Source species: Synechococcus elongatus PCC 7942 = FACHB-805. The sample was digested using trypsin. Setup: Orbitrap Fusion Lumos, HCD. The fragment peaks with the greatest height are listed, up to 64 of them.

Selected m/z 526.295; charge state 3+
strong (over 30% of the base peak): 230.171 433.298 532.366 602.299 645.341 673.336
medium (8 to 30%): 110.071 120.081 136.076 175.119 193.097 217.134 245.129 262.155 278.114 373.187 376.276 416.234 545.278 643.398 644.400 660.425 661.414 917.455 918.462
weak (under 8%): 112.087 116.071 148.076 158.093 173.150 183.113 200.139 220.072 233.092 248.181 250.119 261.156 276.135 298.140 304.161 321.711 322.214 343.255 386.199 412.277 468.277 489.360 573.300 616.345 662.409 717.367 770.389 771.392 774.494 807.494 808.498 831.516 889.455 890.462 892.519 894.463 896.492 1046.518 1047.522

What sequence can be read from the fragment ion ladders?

For precursor m/z 526.295 and charge 3+: neutral mass 1575.863 Da.

Stepping through the y ions from the C-terminus, beginning from water plus a proton (19.018):
y1 376.276: +357.258 = K(+229.16)
y2 433.298: +57.022 = G
y3 532.366: +99.068 = V
y4 660.425: +128.059 = Q
y5 807.494: +147.069 = F
End of the y ladder to MH+: 769.38 = residues left unassigned

For the b series, read from the N-terminus and start from a proton (1.007):
b ion 416.234: +415.227 = a mass that would fit W, or A + D, or E + G, after taking off the terminal +229.16
b ion 545.278: +129.044 = E
b ion 602.299: +57.021 = G
b ion 673.336: +71.037 = A
b ion 770.389: +97.053 = P
b ion 917.455: +147.066 = F

Combined: {415.227}EGAPFQVGK[TMT6plex]. These steps give only the mass of each gap.

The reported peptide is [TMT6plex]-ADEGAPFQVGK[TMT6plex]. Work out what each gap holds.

415.227 Da is [TMT6plex]-AD, whose residues add up to 415.227.
Whole peptide: calculated 1575.866 Da, measured 1575.863.

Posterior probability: 99%
Fragment assignments:
673.336: b5+
433.298: y2+
532.366: y3+
230.171: intact tag
645.341: a5+
602.299: b4+
217.134: internal PF-CO
120.081: immonium F
373.187: internal PFQ
376.276: y1+
245.129: internal PF
416.234: b2+
660.425: y4+
545.278: b3+
643.398: y4-NH3+
917.455: b7+
807.494: y5+
889.455: a7+
276.135: internal FQ
770.389: b6+